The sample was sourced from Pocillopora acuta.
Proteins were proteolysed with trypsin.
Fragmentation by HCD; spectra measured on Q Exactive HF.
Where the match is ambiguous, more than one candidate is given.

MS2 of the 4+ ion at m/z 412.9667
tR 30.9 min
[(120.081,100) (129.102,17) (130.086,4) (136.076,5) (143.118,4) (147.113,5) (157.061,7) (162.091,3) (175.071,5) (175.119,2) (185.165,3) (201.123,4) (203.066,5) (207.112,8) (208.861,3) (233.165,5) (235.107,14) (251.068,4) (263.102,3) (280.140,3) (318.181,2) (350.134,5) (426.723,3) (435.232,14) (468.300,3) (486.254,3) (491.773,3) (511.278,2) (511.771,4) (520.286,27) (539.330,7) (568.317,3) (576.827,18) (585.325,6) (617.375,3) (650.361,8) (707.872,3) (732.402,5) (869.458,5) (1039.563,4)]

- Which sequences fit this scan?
  FSDFLGLHDRLNSK (0.99)

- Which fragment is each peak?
  imm. F at 120.081; y(9)^2 at 520.286; y(10)^2 at 576.827; y(1)-H2O at 129.102; y(7)^2 at 435.232; b(2) at 235.107; y(11)^2 at 650.361; a(2) at 207.112; y(6) at 732.402; y(7) at 869.458; y(1) at 147.113; int. SD at 203.066; int. SD-CO at 175.071; b(3) at 350.134; y(9) at 1039.563; y(1)-NH3 at 130.086; y(9)-NH3^2 at 511.771; int. DF at 263.102; y(10)-NH3^2 at 568.317; y(8)^2 at 491.773; y(5) at 617.375; y(12)^2 at 707.872; y(7)-NH3^2 at 426.723; int. FLG at 318.181; y(9)-H2O^2 at 511.278